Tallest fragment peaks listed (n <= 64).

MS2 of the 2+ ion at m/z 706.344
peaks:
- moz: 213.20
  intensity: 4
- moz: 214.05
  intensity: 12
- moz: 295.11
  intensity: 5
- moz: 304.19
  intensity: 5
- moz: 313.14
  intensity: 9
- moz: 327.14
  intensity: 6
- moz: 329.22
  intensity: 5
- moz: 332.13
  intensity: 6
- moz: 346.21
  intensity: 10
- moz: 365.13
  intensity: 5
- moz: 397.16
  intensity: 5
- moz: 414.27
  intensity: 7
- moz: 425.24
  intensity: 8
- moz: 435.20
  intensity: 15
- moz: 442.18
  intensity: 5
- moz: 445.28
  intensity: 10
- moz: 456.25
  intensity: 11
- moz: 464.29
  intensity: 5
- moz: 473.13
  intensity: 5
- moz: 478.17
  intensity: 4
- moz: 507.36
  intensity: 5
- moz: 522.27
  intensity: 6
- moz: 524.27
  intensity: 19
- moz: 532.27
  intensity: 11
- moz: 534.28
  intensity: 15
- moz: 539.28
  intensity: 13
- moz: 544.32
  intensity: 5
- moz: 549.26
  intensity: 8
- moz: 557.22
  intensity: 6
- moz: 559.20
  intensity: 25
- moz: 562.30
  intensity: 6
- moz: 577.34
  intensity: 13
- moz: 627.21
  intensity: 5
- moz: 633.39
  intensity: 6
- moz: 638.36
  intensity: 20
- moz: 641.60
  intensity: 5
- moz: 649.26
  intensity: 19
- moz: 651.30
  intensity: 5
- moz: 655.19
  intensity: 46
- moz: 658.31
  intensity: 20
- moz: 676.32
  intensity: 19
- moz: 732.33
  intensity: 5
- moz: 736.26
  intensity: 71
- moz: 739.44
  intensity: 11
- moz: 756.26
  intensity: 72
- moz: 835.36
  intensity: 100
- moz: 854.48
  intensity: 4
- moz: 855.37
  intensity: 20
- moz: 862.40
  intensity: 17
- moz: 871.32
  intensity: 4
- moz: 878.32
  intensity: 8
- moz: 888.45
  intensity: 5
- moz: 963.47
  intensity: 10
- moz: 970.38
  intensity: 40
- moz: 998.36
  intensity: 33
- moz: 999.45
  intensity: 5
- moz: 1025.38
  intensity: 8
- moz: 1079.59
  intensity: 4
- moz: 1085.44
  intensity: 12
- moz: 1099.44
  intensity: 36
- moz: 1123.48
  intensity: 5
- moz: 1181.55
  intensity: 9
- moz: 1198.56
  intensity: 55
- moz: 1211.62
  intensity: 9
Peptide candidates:
1. IVNSYVSDVMER 0.90
PTMs: none; Formula: C60H98N16O21S; Monoisotopic mass: 1410.6813 Da; Explained intensity: 41%; Protein match: Histone H2B (CGC20_37465, A0A3S7WUK6); Location: 49-60; Observed mass: 1410.673 Da; Residues whose order the peaks leave open: I1-V2, E11-R12
Explained peaks:
b2 213.20
y2 304.19
b3 327.14
b4-NH3 397.16
b4 414.27
y3 435.20
y4 534.28
a5 549.26
b5-H2O 559.20
b5 577.34
y5 649.26
b6-H2O 658.31
b6 676.32
y6 736.26
y7 835.36
b8 878.32
y8 998.36
y8 isotope 999.45
y9 1085.44
y10-H2O 1181.55

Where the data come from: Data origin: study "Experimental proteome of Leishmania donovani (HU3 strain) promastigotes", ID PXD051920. organism=Leishmania donovani. Conditions of this sample: strain: HU3; material: promastigote cells; time: mid-logarithmic growth phase; medium: RPMI with 10% fetal bovine serum and hemin. Proteolytic enzyme: trypsin. The measurements were made on LTQ Orbitrap Velos. Fragment m/z values are accurate only to about 0.5.